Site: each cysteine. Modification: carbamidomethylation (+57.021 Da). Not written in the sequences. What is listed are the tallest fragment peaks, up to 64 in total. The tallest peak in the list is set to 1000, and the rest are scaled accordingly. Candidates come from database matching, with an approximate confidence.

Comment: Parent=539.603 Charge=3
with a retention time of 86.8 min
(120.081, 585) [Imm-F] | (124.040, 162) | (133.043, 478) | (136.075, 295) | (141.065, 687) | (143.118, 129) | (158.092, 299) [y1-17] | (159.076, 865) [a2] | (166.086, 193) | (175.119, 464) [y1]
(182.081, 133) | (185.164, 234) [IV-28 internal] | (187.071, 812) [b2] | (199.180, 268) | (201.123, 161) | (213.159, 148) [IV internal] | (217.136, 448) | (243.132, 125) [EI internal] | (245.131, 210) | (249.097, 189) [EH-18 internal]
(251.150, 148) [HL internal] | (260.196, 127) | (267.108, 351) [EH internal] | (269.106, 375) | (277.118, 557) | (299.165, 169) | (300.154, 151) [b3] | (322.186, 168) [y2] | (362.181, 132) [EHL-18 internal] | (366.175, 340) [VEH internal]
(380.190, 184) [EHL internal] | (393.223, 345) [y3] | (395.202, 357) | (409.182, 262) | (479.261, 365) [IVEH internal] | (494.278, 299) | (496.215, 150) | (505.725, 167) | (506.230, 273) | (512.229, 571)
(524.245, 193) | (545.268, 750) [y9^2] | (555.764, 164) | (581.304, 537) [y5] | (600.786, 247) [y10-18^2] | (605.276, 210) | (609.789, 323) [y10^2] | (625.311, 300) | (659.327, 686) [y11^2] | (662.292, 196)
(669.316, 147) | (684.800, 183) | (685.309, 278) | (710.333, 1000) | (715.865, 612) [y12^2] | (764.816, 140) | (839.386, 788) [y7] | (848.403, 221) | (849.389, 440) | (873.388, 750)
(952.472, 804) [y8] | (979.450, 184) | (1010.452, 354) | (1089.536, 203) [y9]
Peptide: GEIVEHLEESTAFR [99%]
PTMs: none
Chemical formula: C70H109N19O25
Calculated mass: 1615.7842 Da
Explained intensity: 49%
Protein match: Cell division cycle protein 23 homolog (CDC23, Q9UJX2)
Observed mass: 1615.787 Da
Stretches of unproven order: G1-E2, S10-T11

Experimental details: Material from Homo sapiens was analysed. Conditions of this sample: strain: K562; treatment: none (nuclear proteome); extract: nuclear extract, FASP digest; method: label-free, SAX fractionation; fraction: SAX pH 5. Peptide fragmentation: HCD.